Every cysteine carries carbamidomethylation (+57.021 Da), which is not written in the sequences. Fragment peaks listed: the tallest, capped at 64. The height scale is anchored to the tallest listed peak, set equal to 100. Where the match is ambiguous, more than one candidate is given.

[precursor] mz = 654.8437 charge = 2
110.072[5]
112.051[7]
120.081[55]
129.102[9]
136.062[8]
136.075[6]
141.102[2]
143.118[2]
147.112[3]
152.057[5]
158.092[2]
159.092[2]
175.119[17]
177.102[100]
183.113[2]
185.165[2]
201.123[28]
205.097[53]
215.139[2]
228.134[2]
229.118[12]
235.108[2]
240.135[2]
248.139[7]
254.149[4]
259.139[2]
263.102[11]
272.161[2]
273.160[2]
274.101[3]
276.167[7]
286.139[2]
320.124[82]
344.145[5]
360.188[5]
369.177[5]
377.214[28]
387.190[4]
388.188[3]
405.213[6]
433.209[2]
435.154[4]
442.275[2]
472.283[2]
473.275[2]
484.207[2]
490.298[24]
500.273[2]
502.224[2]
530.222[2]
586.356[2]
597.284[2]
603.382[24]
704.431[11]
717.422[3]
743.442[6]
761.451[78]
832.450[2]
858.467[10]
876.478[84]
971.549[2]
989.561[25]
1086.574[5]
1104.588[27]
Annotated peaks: 175.119 y1 +R, 276.167 y2 +T, 377.214 y3 +T, 490.298 y4 +I, 603.382 y5 +L, 704.431 y6 +T, 761.451 y7 +G, 876.478 y8 +D, 989.561 y9 +L, 1104.588 y10 +D, 205.097 b2 +GF, 320.124 b3 +D, 433.209 b4 +L, 158.092 y1-NH3, 259.139 y2-NH3, 360.188 y3-NH3, 472.283 y4-H2O, 473.275 y4-NH3, 586.356 y5-NH3, 743.442 y7-H2O, 858.467 y8-H2O, 971.549 y9-H2O, 1086.574 y10-H2O, 530.222 b5-H2O, 177.102 a2, 405.213 a4, 201.123 internal-DL-CO, 215.139 internal-TL, 229.118 internal-DL, 235.108 internal-FD-CO, 254.149 internal-GTL-H2O, 263.102 internal-FD, 272.161 internal-GTL, 274.101 internal-DGT, 286.139 internal-LDG, 344.145 internal-DLD, 387.190 internal-LDGT, 120.081 immonium F
Best match: GFDLDGTLITTR (99%)
Chemical formula: C57H93N15O20; Calculated monoisotopic mass: 1307.6721 Da; Precursor error: +0.5 ppm; Backbone bonds with an ion: 10 of 11; Protein match: Bifunctional polynucleotide phosphatase/kinase (PNKP, Q96T60); Observed mass: 1307.673 Da

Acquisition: The sample under study is from Homo sapiens. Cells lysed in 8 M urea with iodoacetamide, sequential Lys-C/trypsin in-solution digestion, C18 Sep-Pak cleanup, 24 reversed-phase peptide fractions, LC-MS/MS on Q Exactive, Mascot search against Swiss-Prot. Sample conditions: run type: fraction series; strain: MHCC97H; material: cells; health: hepatocellular carcinoma; method: Q Exactive, data-dependent LC-MS/MS. Peptides were fragmented with HCD.